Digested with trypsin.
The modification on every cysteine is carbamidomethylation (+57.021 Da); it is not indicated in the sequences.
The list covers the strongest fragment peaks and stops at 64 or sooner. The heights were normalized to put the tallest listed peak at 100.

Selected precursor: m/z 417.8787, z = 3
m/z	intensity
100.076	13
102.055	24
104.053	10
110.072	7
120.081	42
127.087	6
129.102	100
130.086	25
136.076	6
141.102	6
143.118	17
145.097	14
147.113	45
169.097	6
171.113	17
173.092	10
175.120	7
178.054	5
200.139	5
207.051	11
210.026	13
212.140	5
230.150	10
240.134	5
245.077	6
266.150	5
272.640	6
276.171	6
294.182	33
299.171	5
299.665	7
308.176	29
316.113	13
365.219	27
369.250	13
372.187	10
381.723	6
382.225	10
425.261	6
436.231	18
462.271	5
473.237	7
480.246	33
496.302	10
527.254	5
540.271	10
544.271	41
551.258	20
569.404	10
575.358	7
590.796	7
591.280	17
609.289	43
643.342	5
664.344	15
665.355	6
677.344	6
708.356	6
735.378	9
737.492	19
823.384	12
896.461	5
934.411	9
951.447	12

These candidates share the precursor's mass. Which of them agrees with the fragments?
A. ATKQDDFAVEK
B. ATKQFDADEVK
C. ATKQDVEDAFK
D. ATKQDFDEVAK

C fits best. Totals of matched b and y ions: 9 for A, 6 for B, 14 for C and 9 for D.

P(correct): 0.99
Annotation: 129.10 is y1-H2O | 147.11 is y1 | 609.29 is y5 | 120.08 is F immonium | 544.27 is b5 | 294.18 is y2 | 480.25 is y4 | 365.22 is y3 | 130.09 is y1-NH3 | 102.06 is E immonium | 591.28 is y5-H2O | 145.10 is a2 | 316.11 is int. EDA | 951.45 is y8 | 823.38 is y7 | 173.09 is b2 | 230.15 is int. TK | 372.19 is int. KQD | 540.27 is y9++ | 934.41 is y8-NH3 | 473.24 is int. TKQD | 590.80 is y10++ | 708.36 is y6 | 272.64 is b5++ | 276.17 is y2-H2O | 245.08 is int. ED | 212.14 is int. TK-H2O | 643.34 is b6